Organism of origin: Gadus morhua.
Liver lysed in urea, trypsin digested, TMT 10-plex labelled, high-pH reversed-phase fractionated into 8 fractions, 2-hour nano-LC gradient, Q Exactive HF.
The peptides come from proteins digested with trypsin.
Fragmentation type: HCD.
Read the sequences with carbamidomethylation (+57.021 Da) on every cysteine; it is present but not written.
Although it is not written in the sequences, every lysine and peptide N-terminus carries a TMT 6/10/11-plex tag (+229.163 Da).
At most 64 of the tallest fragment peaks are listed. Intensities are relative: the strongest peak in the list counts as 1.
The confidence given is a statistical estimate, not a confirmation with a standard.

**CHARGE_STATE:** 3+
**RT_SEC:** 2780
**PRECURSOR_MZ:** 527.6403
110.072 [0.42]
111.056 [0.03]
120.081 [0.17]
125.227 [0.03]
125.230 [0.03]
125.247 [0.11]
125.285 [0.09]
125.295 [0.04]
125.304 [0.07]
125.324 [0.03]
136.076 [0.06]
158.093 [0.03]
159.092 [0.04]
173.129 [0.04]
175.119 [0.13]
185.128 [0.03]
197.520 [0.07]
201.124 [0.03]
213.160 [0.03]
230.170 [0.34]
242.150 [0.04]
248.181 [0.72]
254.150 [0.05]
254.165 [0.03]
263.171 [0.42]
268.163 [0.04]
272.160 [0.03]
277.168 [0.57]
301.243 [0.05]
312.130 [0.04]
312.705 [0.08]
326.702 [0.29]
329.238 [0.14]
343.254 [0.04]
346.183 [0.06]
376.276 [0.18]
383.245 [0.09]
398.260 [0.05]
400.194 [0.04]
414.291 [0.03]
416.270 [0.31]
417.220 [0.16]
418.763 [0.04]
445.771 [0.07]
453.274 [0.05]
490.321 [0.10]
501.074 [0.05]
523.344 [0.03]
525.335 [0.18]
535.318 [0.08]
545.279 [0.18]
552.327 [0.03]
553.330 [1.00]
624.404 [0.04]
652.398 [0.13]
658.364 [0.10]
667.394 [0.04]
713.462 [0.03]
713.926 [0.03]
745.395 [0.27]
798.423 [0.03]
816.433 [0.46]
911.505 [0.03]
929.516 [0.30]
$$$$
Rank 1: VSHVLASLQAGNR
P(correct): 99%
Calculated mass: 1579.8997 Da
Intensity explained: 69%
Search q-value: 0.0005
Peak annotations:
* 110.072 = Imm-H
* 158.093 = y1-NH3
* 173.129 = SL-CO internal
* 175.119 = y1
* 185.128 = LA internal
* 201.124 = SL internal
* 213.160 = VL internal
* 230.170 = whole tag
* 242.150 = LQ internal
* 254.150 = LAS-H2O internal
* 268.163 = b3-H2O 2+
* 272.160 = LAS internal
* 277.168 = b3 2+
* 301.243 = a1
* 326.702 = b4 2+
* 329.238 = b1
* 346.183 = y3
* 383.245 = b5 2+
* 398.260 = b2-H2O
* 400.194 = y4-NH3
* 416.270 = b2
* 417.220 = y4
* 418.763 = b6 2+
* 453.274 = b7-H2O 2+
* 525.335 = a3
* 535.318 = b3-H2O
* 545.279 = y5
* 553.330 = b3
* 624.404 = a4
* 652.398 = b4
* 658.364 = y6
* 745.395 = y7
* 798.423 = y8-H2O
* 816.433 = y8
* 911.505 = y9-H2O
* 929.516 = y9